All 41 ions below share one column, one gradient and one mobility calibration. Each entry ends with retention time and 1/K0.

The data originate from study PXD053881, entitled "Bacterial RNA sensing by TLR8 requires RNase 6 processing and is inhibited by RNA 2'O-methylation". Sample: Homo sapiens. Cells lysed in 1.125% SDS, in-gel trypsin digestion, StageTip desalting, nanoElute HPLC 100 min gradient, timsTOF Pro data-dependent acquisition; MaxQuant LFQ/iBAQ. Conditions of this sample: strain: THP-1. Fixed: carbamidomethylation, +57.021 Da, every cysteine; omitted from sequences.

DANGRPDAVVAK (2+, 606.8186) RT 8.5 min; 1/K0 = 0.925
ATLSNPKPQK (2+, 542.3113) RT 6.4 min; 1/K0 = 0.857
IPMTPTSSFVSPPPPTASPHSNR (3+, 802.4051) RT 52.5 min; 1/K0 = 0.902
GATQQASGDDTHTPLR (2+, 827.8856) RT 9.5 min; 1/K0 = 1.032
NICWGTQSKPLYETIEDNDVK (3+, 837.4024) RT 67.3 min; 1/K0 = 0.942
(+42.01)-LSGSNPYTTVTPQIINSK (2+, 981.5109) RT 69.8 min; 1/K0 = 1.146
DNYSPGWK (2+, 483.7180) RT 23.2 min; 1/K0 = 0.770
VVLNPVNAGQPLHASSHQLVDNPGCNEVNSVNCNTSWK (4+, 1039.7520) RT 62.1 min; 1/K0 = 0.953
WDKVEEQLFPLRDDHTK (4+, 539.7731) RT 52.5 min; 1/K0 = 0.778
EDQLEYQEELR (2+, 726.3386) RT 38.8 min; 1/K0 = 0.975
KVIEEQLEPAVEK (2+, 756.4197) RT 28.8 min; 1/K0 = 1.024
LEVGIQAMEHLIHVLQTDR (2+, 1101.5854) RT 88.5 min; 1/K0 = 1.331
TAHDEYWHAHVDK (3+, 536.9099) RT 10.2 min; 1/K0 = 0.773
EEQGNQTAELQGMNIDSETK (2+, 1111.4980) RT 44.4 min; 1/K0 = 1.164
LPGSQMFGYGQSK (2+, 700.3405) RT 49.6 min; 1/K0 = 0.970
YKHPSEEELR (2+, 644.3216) RT 7.6 min; 1/K0 = 0.932
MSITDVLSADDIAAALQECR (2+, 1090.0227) RT 85.0 min; 1/K0 = 1.239
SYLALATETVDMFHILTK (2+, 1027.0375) RT 92.0 min; 1/K0 = 1.271
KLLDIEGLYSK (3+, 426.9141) RT 59.6 min; 1/K0 = 0.741
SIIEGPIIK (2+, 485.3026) RT 49.0 min; 1/K0 = 0.816
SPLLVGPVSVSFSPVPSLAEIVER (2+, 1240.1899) RT 93.0 min; 1/K0 = 1.317
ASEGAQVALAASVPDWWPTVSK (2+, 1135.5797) RT 86.0 min; 1/K0 = 1.232
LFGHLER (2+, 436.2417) RT 11.3 min; 1/K0 = 0.786
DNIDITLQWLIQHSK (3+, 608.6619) RT 87.1 min; 1/K0 = 0.870
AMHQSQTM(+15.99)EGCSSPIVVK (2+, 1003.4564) RT 18.4 min; 1/K0 = 1.148
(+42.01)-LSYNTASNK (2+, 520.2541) RT 17.3 min; 1/K0 = 0.823
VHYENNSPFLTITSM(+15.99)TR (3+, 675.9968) RT 54.1 min; 1/K0 = 0.857
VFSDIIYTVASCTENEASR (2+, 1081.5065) RT 83.0 min; 1/K0 = 1.313
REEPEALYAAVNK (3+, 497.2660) RT 34.1 min; 1/K0 = 0.802
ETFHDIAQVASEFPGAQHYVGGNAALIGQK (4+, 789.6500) RT 78.8 min; 1/K0 = 1.008
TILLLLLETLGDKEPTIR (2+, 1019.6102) RT 93.6 min; 1/K0 = 1.245
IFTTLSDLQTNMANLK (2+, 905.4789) RT 73.9 min; 1/K0 = 1.101
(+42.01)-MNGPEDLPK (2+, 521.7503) RT 45.8 min; 1/K0 = 0.843
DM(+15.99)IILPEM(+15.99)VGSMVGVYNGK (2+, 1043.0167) RT 81.2 min; 1/K0 = 1.178
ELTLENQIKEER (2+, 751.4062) RT 33.8 min; 1/K0 = 1.041
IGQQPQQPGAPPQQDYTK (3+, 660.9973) RT 24.5 min; 1/K0 = 0.841
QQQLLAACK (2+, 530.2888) RT 15.9 min; 1/K0 = 0.868
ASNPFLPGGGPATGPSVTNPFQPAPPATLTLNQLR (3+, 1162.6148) RT 87.7 min; 1/K0 = 1.105
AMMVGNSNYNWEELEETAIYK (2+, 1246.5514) RT 82.3 min; 1/K0 = 1.283
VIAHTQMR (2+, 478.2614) RT 6.4 min; 1/K0 = 0.845
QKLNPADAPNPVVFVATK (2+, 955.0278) RT 59.2 min; 1/K0 = 1.168